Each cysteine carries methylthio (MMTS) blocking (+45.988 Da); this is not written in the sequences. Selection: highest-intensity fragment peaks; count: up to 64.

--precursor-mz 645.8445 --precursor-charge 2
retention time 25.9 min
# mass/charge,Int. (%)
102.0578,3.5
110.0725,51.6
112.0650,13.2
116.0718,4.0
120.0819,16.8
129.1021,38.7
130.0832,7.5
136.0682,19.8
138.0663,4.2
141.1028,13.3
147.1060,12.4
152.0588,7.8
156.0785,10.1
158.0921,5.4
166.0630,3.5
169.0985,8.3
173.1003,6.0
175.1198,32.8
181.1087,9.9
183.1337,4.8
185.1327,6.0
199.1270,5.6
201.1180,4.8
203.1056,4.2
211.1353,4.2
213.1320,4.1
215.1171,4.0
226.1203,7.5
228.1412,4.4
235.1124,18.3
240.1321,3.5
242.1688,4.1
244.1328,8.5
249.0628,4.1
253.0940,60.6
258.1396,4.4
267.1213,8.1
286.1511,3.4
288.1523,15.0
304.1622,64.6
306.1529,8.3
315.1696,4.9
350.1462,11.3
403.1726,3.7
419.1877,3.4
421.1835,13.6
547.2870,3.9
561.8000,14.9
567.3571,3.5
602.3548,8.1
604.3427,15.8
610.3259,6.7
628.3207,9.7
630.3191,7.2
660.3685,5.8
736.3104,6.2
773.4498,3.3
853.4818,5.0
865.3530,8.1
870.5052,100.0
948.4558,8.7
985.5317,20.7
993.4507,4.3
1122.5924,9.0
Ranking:
  APHDPILKDER	very high
Chemical formula: C56H91N17O18 | Monoisotopic mass: 1289.6728 Da | Share of listed intensity explained: 56% | Stretches of unproven order: none
Marked peaks: y1 = 175.1198; y2 = 304.1622; y3 = 419.1877; y4 = 547.2870; y5 = 660.3685; y6 = 773.4498; y7 = 870.5052; y8 = 985.5317; y9 = 1122.5924; y9(2+) = 561.8000; y10(2+) = 610.3259; b2 = 169.0985; b3 = 306.1529; b4 = 421.1835; y1-NH3 = 158.0921; y2-H2O = 286.1511; y7-NH3 = 853.4818; b4-H2O = 403.1726; a2 = 141.1028; internal-HD = 253.0940; internal-PHD = 350.1462; immonium H = 110.0725

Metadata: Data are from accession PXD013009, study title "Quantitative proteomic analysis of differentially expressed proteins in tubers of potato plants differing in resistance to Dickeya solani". Sampled organism(s): Solanum tuberosum. The study compares tuber proteomes of potato cultivars and diploid Solanum hybrid clones that are highly resistant or susceptible to the soft-rot bacterium Dickeya solani. Tubers were wounded and inoculated with bacteria, mock-inoculated with water, or left intact, and sampled 8 hours later for label-free proteomics. Experimental condition: material: tuber tissue. The protease here was trypsin. Mass spectrometer: Q Exactive.